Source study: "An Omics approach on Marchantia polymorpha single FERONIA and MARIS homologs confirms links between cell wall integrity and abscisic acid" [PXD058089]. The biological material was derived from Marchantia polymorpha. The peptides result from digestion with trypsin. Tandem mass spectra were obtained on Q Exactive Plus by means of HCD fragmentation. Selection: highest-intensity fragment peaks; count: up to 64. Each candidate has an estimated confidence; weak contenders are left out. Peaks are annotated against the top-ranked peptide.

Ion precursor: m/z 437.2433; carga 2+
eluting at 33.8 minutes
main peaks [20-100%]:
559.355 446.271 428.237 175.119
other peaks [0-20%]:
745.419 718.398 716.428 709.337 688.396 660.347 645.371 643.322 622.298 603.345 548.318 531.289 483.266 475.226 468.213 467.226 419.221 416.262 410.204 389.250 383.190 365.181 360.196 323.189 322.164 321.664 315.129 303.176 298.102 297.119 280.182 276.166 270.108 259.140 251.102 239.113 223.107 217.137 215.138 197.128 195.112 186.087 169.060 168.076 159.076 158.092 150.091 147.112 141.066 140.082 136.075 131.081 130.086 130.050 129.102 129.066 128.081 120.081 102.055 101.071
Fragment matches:
428.237 precursor-H2O(2+)
446.271 y4
559.355 y5
175.119 y1
276.166 y2
688.396 y6
389.250 y3
745.419 y7
298.102 b3-NH3
168.076 b2-H2O
102.055 imm. E
169.060 b2-NH3
197.128 LT-H2O internal
101.071 a1
297.119 b3-H2O
215.138 LT internal
186.087 b2
315.129 b3
158.092 a2
259.140 y2-NH3
280.182 y5(2+)
410.204 b4-H2O
467.226 b5-H2O
Match: QGELGLTR
ID confidence: almost certain, 99%
Close rivals: none
Mods: none
Theoretical neutral mass: 872.4716 Da
Mass error: +0.5 ppm
Explained intensity: 66%
Order not shown by the fragments: none